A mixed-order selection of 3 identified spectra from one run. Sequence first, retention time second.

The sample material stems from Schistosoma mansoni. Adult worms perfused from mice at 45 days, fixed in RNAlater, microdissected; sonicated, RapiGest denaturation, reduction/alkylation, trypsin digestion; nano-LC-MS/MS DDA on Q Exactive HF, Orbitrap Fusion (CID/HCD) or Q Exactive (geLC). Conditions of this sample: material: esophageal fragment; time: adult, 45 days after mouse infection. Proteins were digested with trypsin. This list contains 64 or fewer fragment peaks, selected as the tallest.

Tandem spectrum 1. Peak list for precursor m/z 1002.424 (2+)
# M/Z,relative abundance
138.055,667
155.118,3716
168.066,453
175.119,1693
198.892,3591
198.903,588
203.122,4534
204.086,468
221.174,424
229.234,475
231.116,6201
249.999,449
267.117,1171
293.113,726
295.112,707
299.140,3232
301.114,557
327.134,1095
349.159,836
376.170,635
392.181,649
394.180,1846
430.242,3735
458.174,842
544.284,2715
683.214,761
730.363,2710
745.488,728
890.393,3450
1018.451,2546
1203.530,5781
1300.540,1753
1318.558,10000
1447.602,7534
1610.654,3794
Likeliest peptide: VMYYEN(+0.98)GQQC(+57.02)WNGPTR - confident
Assigned peaks:
| m/z | ion |
|---|---|
| 175.119 | y1 |
| 203.122 | a2 |
| 231.116 | b2 |
| 267.117 | int. MY-CO |
| 293.113 | int. YE |
| 295.112 | int. MY |
| 299.140 | int. YY-CO |
| 301.114 | int. N(+0.98)GQ |
| 327.134 | int. YY |
| 376.170 | b3-H2O |
| 394.180 | b3 |
| 430.242 | y4 |
| 458.174 | int. MYY |
| 544.284 | y5 |
| 730.363 | y6 |
| 890.393 | y7 |
| 1018.451 | y8 |
| 1203.530 | y10 |
| 1300.540 | y11-H2O |
| 1318.558 | y11 |
| 1447.602 | y12 |
| 1610.654 | y13 |
RT (min): 45.7

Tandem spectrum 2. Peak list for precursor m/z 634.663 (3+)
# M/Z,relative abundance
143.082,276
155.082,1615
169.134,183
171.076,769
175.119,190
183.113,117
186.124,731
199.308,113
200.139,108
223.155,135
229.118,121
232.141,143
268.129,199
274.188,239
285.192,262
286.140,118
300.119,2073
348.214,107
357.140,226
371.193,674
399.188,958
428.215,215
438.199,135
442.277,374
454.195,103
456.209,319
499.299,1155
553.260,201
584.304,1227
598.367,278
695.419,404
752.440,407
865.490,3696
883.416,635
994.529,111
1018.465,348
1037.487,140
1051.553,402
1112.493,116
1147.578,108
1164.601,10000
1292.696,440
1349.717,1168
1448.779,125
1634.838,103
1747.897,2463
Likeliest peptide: GPP(+15.99)GEVGKP(+15.99)GEP(+15.99)GPVGPIGR - probable
Assigned peaks:
| m/z | ion |
|---|---|
| 143.082 | int. P(+15.99)G-CO |
| 155.082 | b2 |
| 171.076 | int. P(+15.99)G |
| 175.119 | y1 |
| 186.124 | int. GK |
| 229.118 | int. EV |
| 232.141 | y2 |
| 268.129 | b3 |
| 285.192 | int. VGK |
| 286.140 | int. GEV |
| 300.119 | int. P(+15.99)GE |
| 348.214 | y7²⁺ |
| 357.140 | int. GEP(+15.99)G |
| 399.188 | int. P(+15.99)GEV |
| 428.215 | int. KP(+15.99)GE |
| 442.277 | y4 |
| 454.195 | b5 |
| 456.209 | int. P(+15.99)GEVG |
| 499.299 | y5 |
| 553.260 | b6 |
| 584.304 | int. P(+15.99)GEVGK |
| 598.367 | y6 |
| 695.419 | y7 |
| 752.440 | y8 |
| 865.490 | y9 |
| 994.529 | y10 |
| 1037.487 | b11 |
| 1051.553 | y11 |
| 1147.578 | y12-NH3 |
| 1164.601 | y12 |
| 1292.696 | y13 |
| 1349.717 | y14 |
| 1448.779 | y15 |
| 1634.838 | y17 |
| 1747.897 | y18 |
RT (min): 29.6

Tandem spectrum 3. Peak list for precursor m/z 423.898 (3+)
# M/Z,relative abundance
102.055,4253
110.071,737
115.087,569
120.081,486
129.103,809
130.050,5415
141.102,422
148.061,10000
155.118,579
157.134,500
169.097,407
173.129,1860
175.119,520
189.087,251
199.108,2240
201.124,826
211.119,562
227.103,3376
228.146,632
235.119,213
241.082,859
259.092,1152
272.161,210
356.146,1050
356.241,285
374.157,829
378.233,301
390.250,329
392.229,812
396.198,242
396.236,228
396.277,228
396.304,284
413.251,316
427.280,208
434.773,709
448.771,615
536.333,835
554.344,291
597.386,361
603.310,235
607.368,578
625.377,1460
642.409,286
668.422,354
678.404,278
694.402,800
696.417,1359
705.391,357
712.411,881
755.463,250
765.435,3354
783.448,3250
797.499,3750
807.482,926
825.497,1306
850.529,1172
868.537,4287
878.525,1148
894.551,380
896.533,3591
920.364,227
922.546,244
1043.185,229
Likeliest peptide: ARKPTASLAPEE - confident
Assigned peaks:
| m/z | ion |
|---|---|
| 102.055 | imm(E) |
| 130.050 | y1-H2O |
| 141.102 | int. AP-CO |
| 148.061 | y1 |
| 169.097 | int. AP |
| 173.129 | int. SL-CO |
| 199.108 | int. PT |
| 201.124 | int. SL |
| 211.119 | b2-NH3 |
| 227.103 | int. PE |
| 228.146 | b2 |
| 259.092 | y2-H2O |
| 272.161 | int. ASL |
| 356.146 | y3-H2O |
| 356.241 | b3 |
| 374.157 | y3 |
| 413.251 | b8²⁺ |
| 448.771 | b9²⁺ |
| 536.333 | b5-H2O |
| 554.344 | b5 |
| 597.386 | a6 |
| 607.368 | b6-H2O |
| 625.377 | b6 |
| 694.402 | b7-H2O |
| 712.411 | b7 |
| 797.499 | a8 |
| 807.482 | b8-H2O |
| 825.497 | b8 |
| 868.537 | a9 |
| 878.525 | b9-H2O |
| 896.533 | b9 |
RT (min): 24.3